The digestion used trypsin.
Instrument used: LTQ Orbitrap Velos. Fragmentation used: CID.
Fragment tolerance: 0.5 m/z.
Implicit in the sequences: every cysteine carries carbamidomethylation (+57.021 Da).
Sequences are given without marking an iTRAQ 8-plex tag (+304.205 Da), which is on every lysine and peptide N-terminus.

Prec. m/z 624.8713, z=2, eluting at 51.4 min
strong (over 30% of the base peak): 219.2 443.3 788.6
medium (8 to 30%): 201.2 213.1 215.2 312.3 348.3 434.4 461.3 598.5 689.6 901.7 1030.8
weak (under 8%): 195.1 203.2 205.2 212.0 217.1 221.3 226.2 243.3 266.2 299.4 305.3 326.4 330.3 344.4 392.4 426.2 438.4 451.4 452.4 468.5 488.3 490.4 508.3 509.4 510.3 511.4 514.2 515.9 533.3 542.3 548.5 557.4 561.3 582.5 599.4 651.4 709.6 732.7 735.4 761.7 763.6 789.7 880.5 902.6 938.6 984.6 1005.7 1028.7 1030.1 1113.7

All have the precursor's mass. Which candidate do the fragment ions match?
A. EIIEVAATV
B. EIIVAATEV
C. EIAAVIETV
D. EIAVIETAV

C

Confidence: 0.98
Explained peaks:
201.2 → y_2-H2O
219.2 → y_2
330.3 → y_3-H2O
348.3 → y_3
434.4 → b_1
443.3 → y_4-H2O
461.3 → y_4
542.3 → y_5-H2O
689.6 → b_4
788.6 → b_5
789.7 → b_5 isotope
901.7 → b_6
902.6 → b_6 isotope
1030.8 → b_7
1113.7 → b_8-H2O